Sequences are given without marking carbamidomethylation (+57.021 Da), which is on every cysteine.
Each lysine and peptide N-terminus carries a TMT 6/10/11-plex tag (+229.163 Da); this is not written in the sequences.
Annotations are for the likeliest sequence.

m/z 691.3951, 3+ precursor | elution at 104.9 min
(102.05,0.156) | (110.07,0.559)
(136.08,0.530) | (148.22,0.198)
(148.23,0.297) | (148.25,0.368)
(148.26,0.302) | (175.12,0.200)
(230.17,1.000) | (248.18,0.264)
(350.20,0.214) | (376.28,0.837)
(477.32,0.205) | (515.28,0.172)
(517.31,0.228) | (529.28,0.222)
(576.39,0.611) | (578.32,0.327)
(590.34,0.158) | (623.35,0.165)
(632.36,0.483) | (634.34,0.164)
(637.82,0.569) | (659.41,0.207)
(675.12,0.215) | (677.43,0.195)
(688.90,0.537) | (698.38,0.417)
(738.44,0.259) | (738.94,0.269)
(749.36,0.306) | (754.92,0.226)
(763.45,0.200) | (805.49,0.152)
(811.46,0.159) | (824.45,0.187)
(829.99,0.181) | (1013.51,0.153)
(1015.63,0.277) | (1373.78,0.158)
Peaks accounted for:
* 175.12 = y1
* 677.43 = y5
* 805.49 = y6
* 1015.63 = y8
* 1373.78 = y11
* 350.20 = b4++
* 529.28 = b7++
* 634.34 = b9++
* 698.38 = b10++
* 754.92 = b11++
* 811.46 = b12++
* 102.05 = immonium E
* 136.08 = immonium Y
* 230.17 = tag ion
Top candidate: TRPDTQEPLQILYIR
ID confidence: 99%
Could also be: none in contention
PTMs: only the fixed ones | Theoretical neutral mass: 2071.1629 Da | Mass error: +0.3 ppm | Cleavages seen: 7 of 14 | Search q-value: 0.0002 | From protein: FAD synthase (FLAD1, A0ABI7YX31) | Position in protein: 338-352 | Organism: Felis catus | Observed mass: 2071.163 Da

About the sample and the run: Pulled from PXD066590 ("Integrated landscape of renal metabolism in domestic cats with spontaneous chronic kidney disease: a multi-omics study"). organism=Felis catus. Recorded for this sample: material: kidney medulla. Digested with trypsin. Mass spectrometer used: Orbitrap Fusion Lumos.